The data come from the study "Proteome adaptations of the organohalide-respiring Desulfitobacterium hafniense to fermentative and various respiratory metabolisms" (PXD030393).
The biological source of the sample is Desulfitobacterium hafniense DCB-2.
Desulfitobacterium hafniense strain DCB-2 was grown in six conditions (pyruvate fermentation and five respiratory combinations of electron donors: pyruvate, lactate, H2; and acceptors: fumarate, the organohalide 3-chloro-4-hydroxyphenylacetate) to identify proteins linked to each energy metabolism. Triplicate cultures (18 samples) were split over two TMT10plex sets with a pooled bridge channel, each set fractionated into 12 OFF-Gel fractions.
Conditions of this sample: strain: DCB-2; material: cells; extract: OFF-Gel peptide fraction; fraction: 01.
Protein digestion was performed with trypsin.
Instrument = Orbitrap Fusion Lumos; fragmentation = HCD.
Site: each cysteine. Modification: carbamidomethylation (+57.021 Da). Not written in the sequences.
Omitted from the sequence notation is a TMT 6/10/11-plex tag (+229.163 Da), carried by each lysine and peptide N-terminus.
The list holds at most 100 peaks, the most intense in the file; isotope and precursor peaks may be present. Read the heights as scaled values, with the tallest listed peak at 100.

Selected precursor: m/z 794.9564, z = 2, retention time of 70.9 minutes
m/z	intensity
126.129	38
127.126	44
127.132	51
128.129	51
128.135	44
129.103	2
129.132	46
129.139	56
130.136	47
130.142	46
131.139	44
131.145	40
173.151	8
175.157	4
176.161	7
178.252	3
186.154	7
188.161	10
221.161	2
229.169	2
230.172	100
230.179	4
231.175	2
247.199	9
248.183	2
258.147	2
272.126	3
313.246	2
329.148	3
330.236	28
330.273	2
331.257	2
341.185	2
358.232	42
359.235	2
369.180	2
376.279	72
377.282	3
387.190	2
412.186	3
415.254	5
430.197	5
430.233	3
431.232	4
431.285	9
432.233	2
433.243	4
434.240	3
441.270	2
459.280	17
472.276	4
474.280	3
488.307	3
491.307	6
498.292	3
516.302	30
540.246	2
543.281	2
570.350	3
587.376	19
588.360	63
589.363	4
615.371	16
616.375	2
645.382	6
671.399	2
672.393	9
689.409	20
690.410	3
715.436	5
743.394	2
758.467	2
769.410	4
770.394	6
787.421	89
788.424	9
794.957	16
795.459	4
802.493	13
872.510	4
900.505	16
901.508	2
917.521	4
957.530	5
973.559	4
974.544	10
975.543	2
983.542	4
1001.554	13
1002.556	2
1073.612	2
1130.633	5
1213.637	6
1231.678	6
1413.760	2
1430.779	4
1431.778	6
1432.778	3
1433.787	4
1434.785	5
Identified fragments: 376.279 -> y(1), 491.307 -> y(2), 588.360 -> y(3), 689.409 -> y(4), 802.493 -> y(5), 917.521 -> y(6), 974.544 -> y(7), 1073.612 -> y(8), 1130.633 -> y(9), 1231.678 -> y(10), 358.232 -> b(1), 459.280 -> b(2), 516.302 -> b(3), 615.371 -> b(4), 672.393 -> b(5), 787.421 -> b(6), 900.505 -> b(7), 1001.554 -> b(8), 1213.637 -> b(10), 474.280 -> y(2)-NH3, 570.350 -> y(3)-H2O, 671.399 -> y(4)-H2O, 441.270 -> b(2)-H2O, 498.292 -> b(3)-H2O, 769.410 -> b(6)-H2O, 770.394 -> b(6)-NH3, 983.542 -> b(8)-H2O, 330.236 -> a(1), 431.285 -> a(2), 488.307 -> a(3), 587.376 -> a(4), 872.510 -> a(7), 973.559 -> a(8), 794.957 -> p++, 258.147 -> int. TGV, 272.126 -> int. VGD, 329.148 -> int. GVGD, 387.190 -> int. GDIT, 230.172 -> tag ion, 126.129 -> tag reporter, 127.126 -> tag reporter, 127.132 -> tag reporter, 128.129 -> tag reporter, 128.135 -> tag reporter, 129.132 -> tag reporter, 129.139 -> tag reporter, 130.136 -> tag reporter, 130.142 -> tag reporter, 131.139 -> tag reporter, 131.145 -> tag reporter, 231.175 -> tag ion iso1, 359.235 -> b(1) iso1, 377.282 -> y(1) iso1, 589.363 -> y(3) iso1, 616.375 -> b(4) iso1, 690.410 -> y(4) iso1, 788.424 -> b(6) iso1, 795.459 -> p++ iso1, 901.508 -> b(7) iso1, 975.543 -> y(7) iso1, 1002.556 -> b(8) iso1
Sequence: QTGVGDITPDK
P(correct): 0.99
Next best: none
Chemical formula: C63[13C]8H119N15[15N]2O23
Monoisotopic mass: 1587.8874 Da
Mass error: +6.8 ppm
From protein: Putative cell wall binding repeat 2-containing protein (Dhaf_4483, B8FWI6)
Taxon: Desulfitobacterium hafniense
Precursor neutral mass: 1587.898 Da